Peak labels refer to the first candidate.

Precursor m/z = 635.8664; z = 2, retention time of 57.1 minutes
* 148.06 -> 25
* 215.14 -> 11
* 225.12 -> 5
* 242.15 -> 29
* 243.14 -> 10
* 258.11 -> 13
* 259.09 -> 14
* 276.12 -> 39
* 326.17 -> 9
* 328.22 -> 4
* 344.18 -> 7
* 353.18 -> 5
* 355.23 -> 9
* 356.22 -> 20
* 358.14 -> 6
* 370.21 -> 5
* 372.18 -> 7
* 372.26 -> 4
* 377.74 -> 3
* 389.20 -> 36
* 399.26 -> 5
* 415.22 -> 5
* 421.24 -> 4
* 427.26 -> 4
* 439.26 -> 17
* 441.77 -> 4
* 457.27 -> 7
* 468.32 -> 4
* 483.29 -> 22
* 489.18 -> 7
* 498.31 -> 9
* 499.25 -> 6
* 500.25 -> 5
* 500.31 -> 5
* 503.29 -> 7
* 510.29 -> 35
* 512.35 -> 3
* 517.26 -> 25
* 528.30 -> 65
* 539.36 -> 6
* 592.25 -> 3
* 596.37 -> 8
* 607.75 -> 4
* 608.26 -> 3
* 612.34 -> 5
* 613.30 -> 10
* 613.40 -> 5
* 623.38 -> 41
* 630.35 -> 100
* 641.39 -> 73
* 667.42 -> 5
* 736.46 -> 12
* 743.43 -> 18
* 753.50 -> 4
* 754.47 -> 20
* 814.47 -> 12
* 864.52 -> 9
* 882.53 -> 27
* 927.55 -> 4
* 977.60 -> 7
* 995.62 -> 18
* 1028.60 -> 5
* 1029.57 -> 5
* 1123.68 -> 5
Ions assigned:
mz,ion
148.06,y1 +E
276.12,y2 +Q
389.20,y3 +L
517.26,y4 +Q
630.35,y5 +L
743.43,y6 +I
814.47,y7 +A
927.55,y8 +L
1028.60,y9 +T
243.14,b2 +EI
344.18,b3 +T
457.27,b4 +L
528.30,b5 +A
641.39,b6 +I
754.47,b7 +L
882.53,b8 +Q
995.62,b9 +L
1123.68,b10 +Q
258.11,y2-H2O
259.09,y2-NH3
372.18,y3-NH3
499.25,y4-H2O
612.34,y5-H2O
225.12,b2-H2O
326.17,b3-H2O
439.26,b4-H2O
510.29,b5-H2O
623.38,b6-H2O
736.46,b7-H2O
864.52,b8-H2O
977.60,b9-H2O
215.14,a2
500.31,a5
242.15,internal LQ
328.22,internal ITL
355.23,internal ILQ
370.21,internal QLQ
399.26,internal ITLA
468.32,internal ILQL
483.29,internal LQLQ
Best candidate: EITLAILQLQE (99%)
PTMs: none
Elemental formula: C57H99N13O19
Calculated mass: 1269.7180 Da
Observed mass: 1269.718 Da

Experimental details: Recorded for this sample: run type: standard. Peptide fragmentation: HCD. Source: synthetic peptides.